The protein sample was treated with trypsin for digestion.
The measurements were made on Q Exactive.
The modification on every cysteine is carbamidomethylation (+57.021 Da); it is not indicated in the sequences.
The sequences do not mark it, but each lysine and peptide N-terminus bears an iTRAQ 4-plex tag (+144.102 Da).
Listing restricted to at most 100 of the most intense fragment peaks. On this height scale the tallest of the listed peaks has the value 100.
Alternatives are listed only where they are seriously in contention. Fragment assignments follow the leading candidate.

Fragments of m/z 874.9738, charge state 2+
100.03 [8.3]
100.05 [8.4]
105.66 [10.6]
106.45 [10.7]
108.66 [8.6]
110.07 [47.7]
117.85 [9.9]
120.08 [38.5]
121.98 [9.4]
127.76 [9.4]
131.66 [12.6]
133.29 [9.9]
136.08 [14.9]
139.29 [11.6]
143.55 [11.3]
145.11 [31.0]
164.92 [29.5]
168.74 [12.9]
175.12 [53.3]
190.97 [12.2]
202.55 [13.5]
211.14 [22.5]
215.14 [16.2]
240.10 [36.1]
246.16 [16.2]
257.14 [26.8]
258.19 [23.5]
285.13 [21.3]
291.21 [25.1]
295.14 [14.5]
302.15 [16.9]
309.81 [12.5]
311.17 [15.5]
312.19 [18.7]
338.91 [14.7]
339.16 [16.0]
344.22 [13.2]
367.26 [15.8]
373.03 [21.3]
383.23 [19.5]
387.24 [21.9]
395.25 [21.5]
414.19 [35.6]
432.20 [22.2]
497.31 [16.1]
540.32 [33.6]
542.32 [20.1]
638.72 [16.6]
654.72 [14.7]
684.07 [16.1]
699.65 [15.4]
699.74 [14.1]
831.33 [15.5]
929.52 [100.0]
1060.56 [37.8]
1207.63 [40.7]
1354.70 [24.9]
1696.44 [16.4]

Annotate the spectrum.
175.12 = y1 +R | 246.16 = y2 +A | 929.52 = y9 | 1060.56 = y10 +M | 1207.63 = y11 +F | 1354.70 = y12 +F | 258.19 = b1 +L | 395.25 = b2 +H | 542.32 = b3 +F | 540.32 = y5-NH3 | 367.26 = a2 | 302.15 = internal PGF | 312.19 = internal PLT | 383.23 = internal APLT | 432.20 = internal HFF | 110.07 = H immonium | 120.08 = F immonium | 145.11 = tag ion

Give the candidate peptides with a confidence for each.
LHFFMPGFAPLTAR - high

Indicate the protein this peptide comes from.
Tubulin beta-3 chain (Tubb3, Q9ERD7), residues 263 to 276; number of other genes with the same peptide: 1.

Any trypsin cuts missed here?
No, none.

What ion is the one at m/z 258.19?
The peak at m/z 258.19 is b1: the first residue (L), charge 1+.